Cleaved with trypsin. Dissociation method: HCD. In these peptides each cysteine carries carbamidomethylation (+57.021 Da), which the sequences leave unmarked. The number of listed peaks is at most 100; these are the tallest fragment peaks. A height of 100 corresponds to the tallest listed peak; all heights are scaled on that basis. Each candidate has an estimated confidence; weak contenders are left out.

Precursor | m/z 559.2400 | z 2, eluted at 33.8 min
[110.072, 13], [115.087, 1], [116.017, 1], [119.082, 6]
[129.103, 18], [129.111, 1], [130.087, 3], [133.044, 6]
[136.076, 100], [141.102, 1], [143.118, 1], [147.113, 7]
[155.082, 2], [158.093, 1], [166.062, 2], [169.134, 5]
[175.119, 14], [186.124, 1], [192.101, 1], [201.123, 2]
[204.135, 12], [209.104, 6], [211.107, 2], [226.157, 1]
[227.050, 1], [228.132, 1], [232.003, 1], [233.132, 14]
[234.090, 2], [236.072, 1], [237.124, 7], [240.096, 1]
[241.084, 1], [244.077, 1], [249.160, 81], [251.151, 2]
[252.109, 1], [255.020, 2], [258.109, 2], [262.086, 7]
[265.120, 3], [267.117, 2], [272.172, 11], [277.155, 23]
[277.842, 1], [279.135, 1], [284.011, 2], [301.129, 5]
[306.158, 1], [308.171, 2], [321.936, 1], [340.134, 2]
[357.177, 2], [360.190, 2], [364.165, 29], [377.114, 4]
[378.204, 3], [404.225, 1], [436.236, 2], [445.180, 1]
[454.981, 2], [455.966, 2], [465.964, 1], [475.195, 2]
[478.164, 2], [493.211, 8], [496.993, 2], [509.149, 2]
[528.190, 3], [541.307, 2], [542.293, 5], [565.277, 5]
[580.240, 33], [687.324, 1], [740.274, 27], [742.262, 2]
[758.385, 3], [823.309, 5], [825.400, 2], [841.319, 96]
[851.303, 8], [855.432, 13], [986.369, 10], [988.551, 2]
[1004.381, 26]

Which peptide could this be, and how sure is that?
LYTCSECGK [probable, 90%]; alternatively IYTCSECGK [unlikely, 10%]
These differ only by I and L, which have the same mass.

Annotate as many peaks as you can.
y(1) 147.113, y(2) 204.135, y(3) 364.165, y(4) 493.211, y(5) 580.240, y(6) 740.274, y(7) 841.319, y(8) 1004.381, b(2) 277.155, b(3) 378.204, y(1)-H2O 129.103, y(1)-NH3 130.087, y(2)-H2O 186.124, y(4)-H2O 475.195, y(7)-H2O 823.309, y(8)-H2O 986.369, b(3)-H2O 360.190, a(2) 249.160, internal-TC-CO 234.090, internal-YT-CO 237.124, internal-TC-H2O 244.077, internal-TC 262.086, internal-YT 265.120, internal-CSE 377.114, internal-TCSE 478.164, imm(C(cam)) 133.044, imm(Y) 136.076